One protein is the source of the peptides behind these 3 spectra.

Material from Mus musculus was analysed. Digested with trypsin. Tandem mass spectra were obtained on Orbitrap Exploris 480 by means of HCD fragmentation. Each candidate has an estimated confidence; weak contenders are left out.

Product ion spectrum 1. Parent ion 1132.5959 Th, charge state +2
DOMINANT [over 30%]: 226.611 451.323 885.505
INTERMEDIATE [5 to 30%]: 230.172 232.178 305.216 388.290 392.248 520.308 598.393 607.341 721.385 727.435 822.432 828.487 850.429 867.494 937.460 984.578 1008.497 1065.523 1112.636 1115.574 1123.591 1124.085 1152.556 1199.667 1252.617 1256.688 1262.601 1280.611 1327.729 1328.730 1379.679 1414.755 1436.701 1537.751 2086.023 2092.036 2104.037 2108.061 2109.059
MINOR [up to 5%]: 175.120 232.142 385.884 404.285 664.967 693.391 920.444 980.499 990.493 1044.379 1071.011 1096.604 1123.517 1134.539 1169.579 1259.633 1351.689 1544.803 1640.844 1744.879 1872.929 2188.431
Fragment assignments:
m/z 885.505: y5
m/z 451.323: y1
m/z 598.393: y2
m/z 850.429: b5
m/z 1280.611: b10
m/z 520.308: b2
m/z 721.385: b4
m/z 1008.497: b7
m/z 392.248: b1
m/z 1124.085: parent-17^2
m/z 1379.679: b11
m/z 984.578: y6
m/z 305.216: tag ion
m/z 937.460: b6
m/z 828.487: y4
m/z 727.435: y3
m/z 607.341: b3
m/z 1256.688: y9
m/z 1152.556: b9
m/z 1414.755: y11
m/z 1065.523: b8
m/z 822.432: a5
m/z 1199.667: y8
m/z 1436.701: b12
m/z 1262.601: b10-18
m/z 1328.730: y10+i
m/z 1327.729: y10
m/z 1252.617: a10
m/z 1112.636: y7
m/z 867.494: y5-18
m/z 1537.751: b13
m/z 1123.591: parent-18^2
m/z 980.499: a7
m/z 1134.539: b9-18
m/z 1744.879: y14
m/z 1351.689: a11
m/z 990.493: b7-18
m/z 693.391: a4
m/z 1872.929: y15
Candidate: [+304.2071]-SQSNESAGSQVGTEFK[+304.2071]
Confidence: 0.99
Other candidates: n/a

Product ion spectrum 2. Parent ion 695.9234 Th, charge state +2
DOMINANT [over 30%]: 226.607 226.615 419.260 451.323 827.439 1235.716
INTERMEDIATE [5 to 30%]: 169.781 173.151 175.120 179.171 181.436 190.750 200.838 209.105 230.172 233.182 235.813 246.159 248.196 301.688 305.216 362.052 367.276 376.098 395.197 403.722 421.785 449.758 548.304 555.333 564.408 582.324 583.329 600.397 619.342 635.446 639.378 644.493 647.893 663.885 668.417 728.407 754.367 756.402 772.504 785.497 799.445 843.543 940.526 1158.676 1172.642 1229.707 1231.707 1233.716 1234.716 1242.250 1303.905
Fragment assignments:
m/z 827.439: b5
m/z 419.260: b1
m/z 451.323: y1
m/z 619.342: b3
m/z 756.402: b4
m/z 635.446: y3
m/z 548.304: b2
m/z 772.504: y4
m/z 940.526: b6
m/z 564.408: y2
m/z 843.543: y5
m/z 305.216: tag ion
m/z 728.407: a4
m/z 799.445: a5
Candidate: [+304.2071]-NEAHAIK[+304.2071]
Confidence: 0.99
Other candidates: n/a

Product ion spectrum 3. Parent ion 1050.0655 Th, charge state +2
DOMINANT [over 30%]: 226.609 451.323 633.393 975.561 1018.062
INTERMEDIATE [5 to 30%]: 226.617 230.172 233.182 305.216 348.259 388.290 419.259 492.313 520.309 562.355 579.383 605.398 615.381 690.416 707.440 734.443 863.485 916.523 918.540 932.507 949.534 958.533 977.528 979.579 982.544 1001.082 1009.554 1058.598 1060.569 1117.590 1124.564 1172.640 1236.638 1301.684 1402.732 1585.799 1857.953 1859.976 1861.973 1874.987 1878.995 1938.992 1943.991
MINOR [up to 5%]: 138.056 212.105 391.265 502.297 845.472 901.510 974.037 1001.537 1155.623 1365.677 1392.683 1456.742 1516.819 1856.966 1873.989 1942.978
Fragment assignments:
m/z 451.323: y1
m/z 975.561: y6
m/z 633.393: b3
m/z 1018.062: parent-64^2
m/z 977.528: b6
m/z 918.540: y5
m/z 520.309: b2
m/z 579.383: y2
m/z 419.259: b1
m/z 863.485: b5
m/z 734.443: b4
m/z 305.216: tag ion
m/z 707.440: y3
m/z 1058.598: y7-64
m/z 1172.640: y8-64
m/z 949.534: a6
m/z 605.398: a3
m/z 1117.590: b8-64
m/z 690.416: y3-17
m/z 1124.564: b7
m/z 492.313: a2
m/z 1060.569: b7-64
m/z 615.381: b3-18
m/z 562.355: y2-17
m/z 1402.732: y10-64
m/z 958.533: y6-17
m/z 1301.684: y9-64
m/z 1236.638: y8
m/z 845.472: b5-18
m/z 391.265: a1
m/z 212.105: int PN
m/z 1456.742: b11-64
m/z 901.510: y5-17
m/z 1365.677: y9
m/z 502.297: b2-18
m/z 1392.683: b10
Candidate: [+304.2071]-NTLTENM[+15.9949]GPNQQK[+304.2071]
Confidence: 0.99
Other candidates: n/a

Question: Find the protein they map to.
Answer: E3 SUMO-protein ligase RanBP2 (Ranbp2, Q9ERU9).